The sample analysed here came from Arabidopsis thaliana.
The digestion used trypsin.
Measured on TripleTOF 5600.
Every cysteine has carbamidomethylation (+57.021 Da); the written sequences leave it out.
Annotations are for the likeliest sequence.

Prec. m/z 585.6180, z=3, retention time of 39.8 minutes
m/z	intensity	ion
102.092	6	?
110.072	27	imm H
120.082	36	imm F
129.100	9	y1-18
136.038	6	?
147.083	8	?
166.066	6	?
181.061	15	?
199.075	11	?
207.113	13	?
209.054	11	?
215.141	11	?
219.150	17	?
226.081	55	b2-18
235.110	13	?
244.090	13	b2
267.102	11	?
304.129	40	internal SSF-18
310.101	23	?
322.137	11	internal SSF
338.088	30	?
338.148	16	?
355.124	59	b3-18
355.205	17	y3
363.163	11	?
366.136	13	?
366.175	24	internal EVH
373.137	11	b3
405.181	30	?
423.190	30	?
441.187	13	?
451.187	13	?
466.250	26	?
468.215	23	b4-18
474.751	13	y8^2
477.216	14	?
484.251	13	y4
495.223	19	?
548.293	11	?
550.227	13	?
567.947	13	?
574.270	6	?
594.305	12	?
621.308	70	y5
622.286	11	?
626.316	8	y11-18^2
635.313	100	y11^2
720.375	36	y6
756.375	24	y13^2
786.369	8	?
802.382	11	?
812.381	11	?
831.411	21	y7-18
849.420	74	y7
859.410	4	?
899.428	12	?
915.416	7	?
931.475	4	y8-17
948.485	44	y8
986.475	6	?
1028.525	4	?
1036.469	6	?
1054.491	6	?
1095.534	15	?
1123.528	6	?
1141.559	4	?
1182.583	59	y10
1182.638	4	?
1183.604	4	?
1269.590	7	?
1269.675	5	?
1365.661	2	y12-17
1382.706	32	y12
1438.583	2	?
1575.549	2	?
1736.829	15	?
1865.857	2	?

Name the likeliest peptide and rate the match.
ENELSSFVEVHEAHK (0.99)

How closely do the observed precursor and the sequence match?
The calculated value is m/z 585.6163, and the resulting error is +2.9 ppm.